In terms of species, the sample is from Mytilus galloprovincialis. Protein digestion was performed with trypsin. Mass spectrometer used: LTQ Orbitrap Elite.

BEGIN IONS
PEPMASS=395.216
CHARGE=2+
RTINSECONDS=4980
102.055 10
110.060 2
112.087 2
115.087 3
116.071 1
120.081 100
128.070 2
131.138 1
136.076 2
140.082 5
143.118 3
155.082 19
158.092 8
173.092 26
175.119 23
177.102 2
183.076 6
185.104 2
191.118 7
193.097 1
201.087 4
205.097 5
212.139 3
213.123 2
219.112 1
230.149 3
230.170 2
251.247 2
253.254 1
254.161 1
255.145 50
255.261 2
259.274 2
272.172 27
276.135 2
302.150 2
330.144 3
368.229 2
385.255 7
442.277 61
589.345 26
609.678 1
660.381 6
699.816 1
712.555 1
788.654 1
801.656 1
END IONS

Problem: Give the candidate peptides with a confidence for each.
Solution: EAFGLPR (0.99)

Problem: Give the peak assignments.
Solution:
F immonium	120.081
y4	442.277
y2-NH3	255.145
y2	272.172
a2	173.092
y5	589.345
y1	175.119
a1	102.055
y1-NH3	158.092
y3	385.255
internal AF-CO	191.118
b2-H2O	183.076
y6	660.381
internal FG	205.097
b2	201.087
b3-H2O	330.144
internal FG-CO	177.102
R-NH3 immonium	112.087
y3-NH3	368.229
internal AFG	276.135
internal AF	219.112
y2-H2O	254.161

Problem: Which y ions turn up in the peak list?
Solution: y1, y2, y3, y4, y5 and y6.